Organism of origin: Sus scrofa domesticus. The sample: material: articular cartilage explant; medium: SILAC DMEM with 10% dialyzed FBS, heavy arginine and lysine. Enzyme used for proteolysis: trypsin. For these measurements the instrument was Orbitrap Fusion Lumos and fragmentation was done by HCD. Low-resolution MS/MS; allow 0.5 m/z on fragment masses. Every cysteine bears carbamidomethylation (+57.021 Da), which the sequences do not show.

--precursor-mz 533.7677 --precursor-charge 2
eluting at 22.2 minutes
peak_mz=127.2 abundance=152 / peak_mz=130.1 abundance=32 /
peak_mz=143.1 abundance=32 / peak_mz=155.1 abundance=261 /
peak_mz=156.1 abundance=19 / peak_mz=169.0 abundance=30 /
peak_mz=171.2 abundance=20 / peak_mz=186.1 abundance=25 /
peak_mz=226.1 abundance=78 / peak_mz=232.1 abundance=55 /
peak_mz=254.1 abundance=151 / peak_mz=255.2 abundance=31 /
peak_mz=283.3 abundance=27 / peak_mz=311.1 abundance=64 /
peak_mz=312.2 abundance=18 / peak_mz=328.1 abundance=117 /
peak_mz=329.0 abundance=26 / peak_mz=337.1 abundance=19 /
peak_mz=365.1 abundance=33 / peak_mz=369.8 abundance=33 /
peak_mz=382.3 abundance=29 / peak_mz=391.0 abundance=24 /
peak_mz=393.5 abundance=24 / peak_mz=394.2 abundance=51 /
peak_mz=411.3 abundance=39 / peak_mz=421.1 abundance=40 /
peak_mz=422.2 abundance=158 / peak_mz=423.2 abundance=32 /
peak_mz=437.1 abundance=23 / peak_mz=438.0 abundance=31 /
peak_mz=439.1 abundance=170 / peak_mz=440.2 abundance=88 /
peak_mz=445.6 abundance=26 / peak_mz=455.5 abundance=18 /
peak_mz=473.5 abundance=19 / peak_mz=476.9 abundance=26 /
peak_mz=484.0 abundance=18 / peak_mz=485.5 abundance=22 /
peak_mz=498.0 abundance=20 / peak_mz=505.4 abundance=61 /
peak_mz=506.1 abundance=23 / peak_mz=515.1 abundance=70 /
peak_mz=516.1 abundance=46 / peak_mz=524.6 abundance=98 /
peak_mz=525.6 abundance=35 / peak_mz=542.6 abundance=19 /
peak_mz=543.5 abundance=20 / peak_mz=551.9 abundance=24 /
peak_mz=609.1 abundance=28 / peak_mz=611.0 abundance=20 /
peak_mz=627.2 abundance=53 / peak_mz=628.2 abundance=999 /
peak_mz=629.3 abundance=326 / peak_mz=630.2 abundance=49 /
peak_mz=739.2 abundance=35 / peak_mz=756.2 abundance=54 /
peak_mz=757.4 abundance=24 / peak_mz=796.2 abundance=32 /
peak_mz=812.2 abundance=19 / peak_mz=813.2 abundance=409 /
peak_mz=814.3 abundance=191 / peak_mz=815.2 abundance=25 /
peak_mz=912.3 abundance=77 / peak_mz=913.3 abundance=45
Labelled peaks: 155.1 y(1), 628.2 y(6), 756.2 y(7), 813.2 y(8), 254.1 b(2), 439.1 b(4), 912.3 b(9), 739.2 y(7)-17, 796.2 y(8)-17, 421.1 b(4)-18, 422.2 b(4)-17, 226.1 a(2), 524.6 p-18^2+, 423.2 b(4)-17 13C, 629.3 y(6) 13C, 757.4 y(7) 13C, 814.3 y(8) 13C, 913.3 b(9) 13C
Candidates, best first:
1) R(+10)SGQNGQSSK(+8): 0.55
Measured neutral mass: 1065.521 Da